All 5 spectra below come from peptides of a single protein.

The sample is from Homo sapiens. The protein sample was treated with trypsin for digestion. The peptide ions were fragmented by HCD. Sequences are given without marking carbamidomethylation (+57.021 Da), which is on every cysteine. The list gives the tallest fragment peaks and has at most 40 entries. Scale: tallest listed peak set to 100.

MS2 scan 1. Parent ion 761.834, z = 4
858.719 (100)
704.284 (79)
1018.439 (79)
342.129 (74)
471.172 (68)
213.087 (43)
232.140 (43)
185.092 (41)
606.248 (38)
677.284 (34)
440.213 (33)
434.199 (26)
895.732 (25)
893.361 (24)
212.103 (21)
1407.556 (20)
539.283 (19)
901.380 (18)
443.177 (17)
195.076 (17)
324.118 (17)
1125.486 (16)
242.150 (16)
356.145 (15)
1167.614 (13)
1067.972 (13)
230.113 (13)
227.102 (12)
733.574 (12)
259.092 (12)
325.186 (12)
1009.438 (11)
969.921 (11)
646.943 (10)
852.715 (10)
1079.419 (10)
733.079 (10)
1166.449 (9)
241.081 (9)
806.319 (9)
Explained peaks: 232.140 [y2 +GR], 434.199 [y4 +SD], 606.248 [y6 +GD], 677.284 [y7 +A], 893.361 [y9 +SE], 1079.419 [y11 +GE], 1166.449 [y12 +S], 1407.556 [y15 +PGS], 704.284 [y15^2], 901.380 [y19^2], 646.943 [y20^3 +H], 1018.439 [y21^2 +P], 1067.972 [y22^2 +V], 1125.486 [y23^2 +D], 858.719 [y26^3 +PNL], 733.079 [y29^4 +PEE], 213.087 [b2 +DP], 342.129 [b3 +E], 471.172 [b4 +E], 1009.438 [b9], 195.076 [b2-H2O], 324.118 [b3-H2O], 185.092 [a2], 443.177 [a4], 212.103 [int PN], 227.102 [int PE], 241.081 [int EE-H2O], 259.092 [int EE], 325.186 [int PNL], 356.145 [int PEE], 440.213 [int PNLD], 539.283 [int PNLDV]
Proposed sequence: DPEEPNLDVPHGISHPGSSGESEAGDSDGR 99%

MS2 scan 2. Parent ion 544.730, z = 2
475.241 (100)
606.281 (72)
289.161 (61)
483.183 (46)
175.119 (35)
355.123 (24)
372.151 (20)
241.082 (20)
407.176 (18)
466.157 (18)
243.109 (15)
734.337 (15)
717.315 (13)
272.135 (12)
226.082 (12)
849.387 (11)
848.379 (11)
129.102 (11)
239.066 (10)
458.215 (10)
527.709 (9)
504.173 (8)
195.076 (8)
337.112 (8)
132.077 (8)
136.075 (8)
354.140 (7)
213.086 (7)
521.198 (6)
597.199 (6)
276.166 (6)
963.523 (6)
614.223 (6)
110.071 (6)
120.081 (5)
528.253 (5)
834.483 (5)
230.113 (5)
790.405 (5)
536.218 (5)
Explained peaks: 175.119 [y1 +R], 289.161 [y2 +N], 475.241 [y3 +W], 606.281 [y4 +M], 734.337 [y5 +Q], 848.379 [y6 +N], 241.082 [b2 +(pyro)-QE], 355.123 [b3 +N], 483.183 [b4 +Q], 614.223 [b5 +M], 272.135 [y2-NH3], 458.215 [y3-NH3], 717.315 [y5-NH3], 337.112 [b3-H2O], 466.157 [b4-NH3], 597.199 [b5-NH3], 213.086 [a2], 536.218 [parent-NH3^2], 243.109 [int NQ], 354.140 [int ENQ-H2O], 372.151 [int ENQ], 849.387 [y6 isotope]
Proposed sequence: (pyro)-QENQMWNR 90%

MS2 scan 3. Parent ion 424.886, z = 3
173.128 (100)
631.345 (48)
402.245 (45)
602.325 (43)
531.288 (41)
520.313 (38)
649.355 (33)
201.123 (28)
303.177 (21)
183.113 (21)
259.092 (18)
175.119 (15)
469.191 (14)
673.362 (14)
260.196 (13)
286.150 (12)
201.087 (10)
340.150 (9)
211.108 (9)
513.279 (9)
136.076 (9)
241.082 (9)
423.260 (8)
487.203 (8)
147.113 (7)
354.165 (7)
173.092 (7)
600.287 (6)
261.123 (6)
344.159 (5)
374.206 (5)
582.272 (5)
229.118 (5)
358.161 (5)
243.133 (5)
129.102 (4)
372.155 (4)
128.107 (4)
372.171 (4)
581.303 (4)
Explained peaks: 175.119 [y1 +R], 303.177 [y2 +Q], 402.245 [y3 +V], 531.288 [y4 +E], 602.325 [y5 +A], 673.362 [y6 +A], 229.118 [b2 +Q(deam)V], 358.161 [b3 +E], 487.203 [b4 +E], 600.287 [b5 +L], 286.150 [y2-NH3], 513.279 [y4-H2O], 211.108 [b2-H2O], 340.150 [b3-H2O], 469.191 [b4-H2O], 582.272 [b5-H2O], 201.123 [a2], 173.092 [int AE-CO], 201.087 [int AE], 241.082 [int EE-H2O], 243.133 [int EL], 259.092 [int EE]
Proposed sequence: Q(deam)VEELAAEVQR 99%

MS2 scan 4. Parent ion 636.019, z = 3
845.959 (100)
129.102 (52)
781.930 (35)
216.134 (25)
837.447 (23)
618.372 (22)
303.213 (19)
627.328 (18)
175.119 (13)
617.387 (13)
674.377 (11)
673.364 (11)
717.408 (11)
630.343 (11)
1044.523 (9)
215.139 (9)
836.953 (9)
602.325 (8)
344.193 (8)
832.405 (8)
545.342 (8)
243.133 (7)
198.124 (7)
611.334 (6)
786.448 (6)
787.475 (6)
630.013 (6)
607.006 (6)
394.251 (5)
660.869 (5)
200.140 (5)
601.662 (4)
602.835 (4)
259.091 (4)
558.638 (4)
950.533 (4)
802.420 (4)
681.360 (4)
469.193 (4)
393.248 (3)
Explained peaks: 175.119 [y1 +R], 303.213 [y2 +K], 545.342 [y4 +LE], 674.377 [y5 +E], 787.475 [y6 +L], 950.533 [y7 +Y], 611.334 [y9^2 +RD], 660.869 [y10^2 +V], 717.408 [y11^2 +L], 781.930 [y12^2 +E], 845.959 [y13^2 +Q], 607.006 [y14^3 +K], 216.134 [b2 +SK], 344.193 [b3 +Q], 681.360 [b11^2], 802.420 [b13^2 +LE], 602.325 [y9-H2O^2], 836.953 [y13-H2O^2], 837.447 [y13-NH3^2], 198.124 [b2-H2O], 630.013 [parent-H2O^3], 630.343 [parent-NH3^3], 215.139 [int EL-CO], 243.133 [int EL]
Proposed sequence: SKQELVRDYLELEKR 99%

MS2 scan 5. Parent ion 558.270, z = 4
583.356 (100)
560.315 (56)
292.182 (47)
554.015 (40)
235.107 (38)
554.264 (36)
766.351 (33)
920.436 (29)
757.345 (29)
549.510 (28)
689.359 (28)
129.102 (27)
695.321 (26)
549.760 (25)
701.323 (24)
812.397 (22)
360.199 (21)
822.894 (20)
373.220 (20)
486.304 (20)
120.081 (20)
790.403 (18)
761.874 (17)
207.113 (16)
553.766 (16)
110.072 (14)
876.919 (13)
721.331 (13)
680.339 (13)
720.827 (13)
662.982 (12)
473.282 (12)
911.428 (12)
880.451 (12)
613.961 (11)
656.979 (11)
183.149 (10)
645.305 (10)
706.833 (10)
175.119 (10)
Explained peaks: 175.119 [y1 +R], 360.199 [y3 +QG], 473.282 [y4 +L], 560.315 [y5 +S], 689.359 [y6 +E], 790.403 [y7 +T], 680.339 [y11^2], 761.874 [y12^2 +Y], 812.397 [y13^2 +T], 876.919 [y14^2 +E], 920.436 [y15^2 +S], 613.961 [y15^3], 662.982 [y16^3 +F], 701.323 [y17^3 +D], 720.827 [b11^2], 911.428 [y15-H2O^2], 553.766 [parent-H2O^4], 554.015 [parent-NH3^4], 207.113 [int FS-CO], 235.107 [int FS], 110.072 [imm. H], 120.081 [imm. F], 554.264 [parent-NH3^4 isotope], 721.331 [b11^2 isotope]
Proposed sequence: KDFSETYERFHTESLQGR 99%

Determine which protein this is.
Protein HEXIM2 (HEXIM2, Q96MH2).

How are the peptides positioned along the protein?
DPEEPNLDVPHGISHPGSSGESEAGDSDGR (152-181), KDFSETYERFHTESLQGR (191-208), SKQELVRDYLELEKR (209-223), QVEELAAEVQR (248-258), QENQMWNR (268-275).

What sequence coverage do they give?
A total of 82 of 286 residues (29%).